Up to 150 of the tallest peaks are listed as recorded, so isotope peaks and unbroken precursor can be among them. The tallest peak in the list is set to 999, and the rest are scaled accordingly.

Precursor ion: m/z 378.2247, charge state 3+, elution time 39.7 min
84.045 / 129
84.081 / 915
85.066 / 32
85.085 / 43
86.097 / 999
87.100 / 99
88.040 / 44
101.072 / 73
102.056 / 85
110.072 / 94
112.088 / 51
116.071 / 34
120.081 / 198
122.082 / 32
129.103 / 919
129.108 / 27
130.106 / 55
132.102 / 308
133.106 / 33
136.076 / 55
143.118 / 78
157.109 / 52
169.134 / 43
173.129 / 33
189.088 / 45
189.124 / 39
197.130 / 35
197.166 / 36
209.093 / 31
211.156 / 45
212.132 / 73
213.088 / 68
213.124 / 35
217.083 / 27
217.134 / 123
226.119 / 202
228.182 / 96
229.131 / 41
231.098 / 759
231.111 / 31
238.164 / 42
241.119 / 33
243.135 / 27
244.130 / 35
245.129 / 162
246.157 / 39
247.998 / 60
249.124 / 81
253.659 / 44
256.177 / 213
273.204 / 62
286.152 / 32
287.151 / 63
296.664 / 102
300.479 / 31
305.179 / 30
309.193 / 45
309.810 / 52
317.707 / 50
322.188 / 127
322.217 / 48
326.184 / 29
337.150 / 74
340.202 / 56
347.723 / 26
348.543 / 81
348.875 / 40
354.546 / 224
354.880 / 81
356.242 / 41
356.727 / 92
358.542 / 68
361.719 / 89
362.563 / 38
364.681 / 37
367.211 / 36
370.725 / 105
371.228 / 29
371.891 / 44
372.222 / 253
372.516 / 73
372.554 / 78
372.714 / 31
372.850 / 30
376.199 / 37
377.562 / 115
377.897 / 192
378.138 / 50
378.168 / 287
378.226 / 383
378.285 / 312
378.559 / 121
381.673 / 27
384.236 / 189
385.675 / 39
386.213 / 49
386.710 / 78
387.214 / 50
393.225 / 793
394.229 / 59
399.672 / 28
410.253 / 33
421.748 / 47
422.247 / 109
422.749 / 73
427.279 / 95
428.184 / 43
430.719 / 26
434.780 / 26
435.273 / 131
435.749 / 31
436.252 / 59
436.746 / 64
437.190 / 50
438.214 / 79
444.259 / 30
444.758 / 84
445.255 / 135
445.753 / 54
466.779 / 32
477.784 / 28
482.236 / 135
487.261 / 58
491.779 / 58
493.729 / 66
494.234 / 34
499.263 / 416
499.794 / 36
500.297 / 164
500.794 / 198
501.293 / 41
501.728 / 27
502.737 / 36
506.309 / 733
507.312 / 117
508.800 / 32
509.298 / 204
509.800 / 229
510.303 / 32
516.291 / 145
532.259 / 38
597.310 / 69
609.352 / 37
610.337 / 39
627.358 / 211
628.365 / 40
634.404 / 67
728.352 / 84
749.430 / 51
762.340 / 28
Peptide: RVQDKIFRA [99%]
Modified residues: none
Molecular formula: C50H85N17O13
Calculated monoisotopic mass: 1131.6513 Da
Intensity explained: 44%
Bonds covered: 6 of 8
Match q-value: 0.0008
From protein: Zinc finger and BTB domain-containing protein 44 (ZBTB44, Q8NCP5)
Taxon: Homo sapiens
Precursor neutral mass: 1131.652 Da
Residues the ladder does not order: R1-V2, R8-A9
Assigned peaks: 246.16 y2, 393.23 y3, 506.31 y4, 253.66 y4++, 634.40 y5, 317.71 y5++, 749.43 y6, 256.18 b2, 384.24 b3, 499.26 b4, 627.36 b5, 370.73 b6++, 444.26 b7++, 229.13 y2-NH3, 376.20 y3-NH3, 309.19 y5-NH3++, 238.16 b2-H2O, 367.21 b3-NH3, 482.24 b4-NH3, 609.35 b5-H2O, 610.34 b5-NH3, 305.18 b5-H2O++, 361.72 b6-H2O++, 435.75 b7-NH3++, 228.18 a2, 356.24 a3, 372.22 precursor-H2O+++, 378.23 precursor+++, 84.05 immonium Q-NH3, 84.08 immonium K-NH3, 86.10 immonium L/I, 88.04 immonium D, 101.07 immonium Q, 112.09 immonium R-NH3, 120.08 immonium F, 85.09 immonium K-NH3 isotope, 87.10 immonium L/I isotope, 371.23 b6++ isotope, 372.55 precursor-H2O+++ isotope, 378.56 precursor+++ isotope, 394.23 y3 isotope, 507.31 y4 isotope, 628.37 b5 isotope

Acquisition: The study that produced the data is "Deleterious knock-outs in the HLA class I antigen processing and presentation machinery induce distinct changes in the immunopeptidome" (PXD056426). Organism(s): Homo sapiens. Conditions of this sample: strain: HAP1; material: cultured cells; extract: HLA class I immunopeptides (W6/32 immunoprecipitation). Enzyme: none (no digestion step). Which instrument and fragmentation? Q Exactive HF and HCD.